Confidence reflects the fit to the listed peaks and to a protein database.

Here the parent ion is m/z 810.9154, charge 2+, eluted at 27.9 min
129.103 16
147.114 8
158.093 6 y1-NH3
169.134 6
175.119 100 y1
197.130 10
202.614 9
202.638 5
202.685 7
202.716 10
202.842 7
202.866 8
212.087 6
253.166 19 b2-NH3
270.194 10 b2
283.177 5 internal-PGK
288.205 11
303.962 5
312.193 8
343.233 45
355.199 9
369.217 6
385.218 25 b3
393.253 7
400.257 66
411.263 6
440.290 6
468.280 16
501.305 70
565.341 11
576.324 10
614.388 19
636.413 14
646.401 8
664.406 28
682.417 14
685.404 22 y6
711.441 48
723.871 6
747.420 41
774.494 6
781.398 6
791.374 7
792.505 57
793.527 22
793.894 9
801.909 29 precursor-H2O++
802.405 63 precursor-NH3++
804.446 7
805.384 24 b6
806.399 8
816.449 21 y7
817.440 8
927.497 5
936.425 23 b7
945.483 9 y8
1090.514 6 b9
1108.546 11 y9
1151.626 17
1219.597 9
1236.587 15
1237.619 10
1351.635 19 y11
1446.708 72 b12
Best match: IRDQYEMPGKLDR
How sure: confident, 99%
Modifications: none
Calculated mass: 1619.8090 Da
Precursor error: +4.5 ppm
Explained intensity: 39%
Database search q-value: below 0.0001
Source protein: Titin (Ttn, A2ASS6)
Residues whose order the peaks leave open: I1-R2, P8-G9, K10-D12

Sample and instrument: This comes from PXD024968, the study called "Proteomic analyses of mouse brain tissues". Species: Mus musculus. Digested with trypsin. Acquisition details: instrument Q Exactive HF, fragmentation HCD.